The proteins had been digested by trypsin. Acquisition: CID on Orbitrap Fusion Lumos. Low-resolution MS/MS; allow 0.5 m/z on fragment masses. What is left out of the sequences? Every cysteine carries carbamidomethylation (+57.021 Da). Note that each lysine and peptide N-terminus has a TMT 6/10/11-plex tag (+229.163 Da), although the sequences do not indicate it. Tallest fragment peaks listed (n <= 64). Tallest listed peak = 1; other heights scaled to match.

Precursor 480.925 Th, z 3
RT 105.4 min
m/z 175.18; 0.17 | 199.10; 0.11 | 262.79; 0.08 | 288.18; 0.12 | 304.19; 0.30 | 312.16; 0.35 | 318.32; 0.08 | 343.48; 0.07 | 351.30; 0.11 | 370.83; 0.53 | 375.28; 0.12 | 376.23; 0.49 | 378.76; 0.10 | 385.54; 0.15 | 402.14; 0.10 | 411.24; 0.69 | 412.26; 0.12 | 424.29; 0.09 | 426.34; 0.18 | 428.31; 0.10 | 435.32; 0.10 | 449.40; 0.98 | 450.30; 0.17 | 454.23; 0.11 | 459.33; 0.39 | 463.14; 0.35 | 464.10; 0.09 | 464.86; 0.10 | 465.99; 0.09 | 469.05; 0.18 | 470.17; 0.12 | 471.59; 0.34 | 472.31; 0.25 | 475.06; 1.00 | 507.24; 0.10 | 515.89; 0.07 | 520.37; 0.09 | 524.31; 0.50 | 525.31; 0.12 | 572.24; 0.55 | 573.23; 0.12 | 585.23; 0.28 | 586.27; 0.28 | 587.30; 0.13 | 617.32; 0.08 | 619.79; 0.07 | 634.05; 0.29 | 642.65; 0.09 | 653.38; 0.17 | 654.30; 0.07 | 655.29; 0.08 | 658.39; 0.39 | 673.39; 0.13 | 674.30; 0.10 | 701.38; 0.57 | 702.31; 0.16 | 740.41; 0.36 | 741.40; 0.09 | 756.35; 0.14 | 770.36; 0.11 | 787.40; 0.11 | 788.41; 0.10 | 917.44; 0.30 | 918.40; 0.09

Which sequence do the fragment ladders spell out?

Precursor: m/z 480.925; charge: 3+; neutral mass: 1439.753 Da.

Starting from water plus a proton (19.018), the y series reads from the C-terminus:
y1 175.18: +156.16 = R
y2 312.16: +136.98 = H
y3 411.24: +99.08 = V
y4 524.31: +113.07 = L/I
y5 653.38: +129.07 = E
y6 740.41: +87.03 = S
From: last y ion; to: whole peptide (MH+); difference: 700.35 = perhaps K(+229.16) + N, after taking off the terminal +229.16 (order unknown)

For the b series, read from the N-terminus and start from a proton (1.007):
b2 402.14: +401.13 = perhaps A + T, or D + G, after taking off the terminal +229.16 (order unknown)
b4 572.24: +170.10 = perhaps A + V, or G + L/I (order unknown)
b5 701.38: +129.14 = E
b7 917.44: +216.06 = perhaps D + T, or E + S (order unknown)

What the steps support is <401.13><170.10>ESELVHR; they leave the rest open. Leu and Ile weigh the same, so both are written L.

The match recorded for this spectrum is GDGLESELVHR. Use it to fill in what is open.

401.13 = (+229.16)-GD (calculated 401.211)
170.10 = GL (calculated 170.106)
Peptide mass: 1439.757 Da (calculated).

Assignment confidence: 99%
Assignments:
  475.06 p-H2O^3+
  411.24 y3
  701.38 b5
  572.24 b4
  370.83 y6^2+
  524.31 y4
  459.33 b7^2+ or b3
  740.41 y6
  312.16 y2
  917.44 b7
  634.05 b10^2+
  653.38 y5
  175.18 y1
  702.31 b5 13C
  525.31 y4 13C
  573.23 b4 13C
  412.26 y3 13C
  770.36 b6-H2O
  351.30 b5^2+
  435.32 y7^2+
  402.14 b2
  520.37 y9^2+
  741.40 y6 13C
  918.40 b7 13C
  262.79 y4^2+
  318.32 y5-H2O^2+
  515.89 b8^2+
  654.30 y5 13C